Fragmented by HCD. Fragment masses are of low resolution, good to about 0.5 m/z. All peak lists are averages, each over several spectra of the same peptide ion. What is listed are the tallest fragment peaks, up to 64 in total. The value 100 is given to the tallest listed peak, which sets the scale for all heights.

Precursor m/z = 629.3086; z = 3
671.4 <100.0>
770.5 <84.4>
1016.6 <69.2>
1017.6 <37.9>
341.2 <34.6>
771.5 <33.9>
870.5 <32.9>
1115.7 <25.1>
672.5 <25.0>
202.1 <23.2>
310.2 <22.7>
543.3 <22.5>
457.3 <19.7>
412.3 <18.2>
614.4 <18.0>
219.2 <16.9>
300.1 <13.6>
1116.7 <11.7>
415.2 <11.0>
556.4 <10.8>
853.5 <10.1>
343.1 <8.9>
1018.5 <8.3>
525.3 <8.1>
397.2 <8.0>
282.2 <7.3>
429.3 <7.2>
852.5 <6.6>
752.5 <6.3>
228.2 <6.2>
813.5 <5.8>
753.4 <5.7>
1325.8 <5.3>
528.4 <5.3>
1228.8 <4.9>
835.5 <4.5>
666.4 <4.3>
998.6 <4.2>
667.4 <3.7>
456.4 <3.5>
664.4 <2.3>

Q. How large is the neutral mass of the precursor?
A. Multiplying (m/z − 1.00728) by 3 gives a neutral mass of 1884.904 Da.

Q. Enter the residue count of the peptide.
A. It contains 18 residues.

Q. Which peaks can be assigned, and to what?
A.
ion	m/z
y3	341.2
y4	412.3
y5	543.3
y6	614.4
y7	671.4
y8	770.5
y10	1016.6
y11	1115.7
y12	1228.8
y13	1325.8
b2	202.1
y5-H2O	525.3
y8-H2O	752.5
b3-NH3	300.1
b4-NH3	415.2
b8-NH3	853.5
b8 or b17++	870.5

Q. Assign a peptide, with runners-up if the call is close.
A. SNDDEPLVFVVGAMAHGK (0.99)

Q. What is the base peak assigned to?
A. Assignment for m/z 671.4: y7, i.e. the last 7 residues (GAMAHGK), charge 1+.

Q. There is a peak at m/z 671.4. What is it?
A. The m/z 671.4 peak is y7, meaning the last 7 residues (GAMAHGK), charge 1+.

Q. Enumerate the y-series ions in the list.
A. y3, y4, y5, y6, y7, y8, y10, y11, y12 and y13.

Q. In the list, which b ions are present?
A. b2.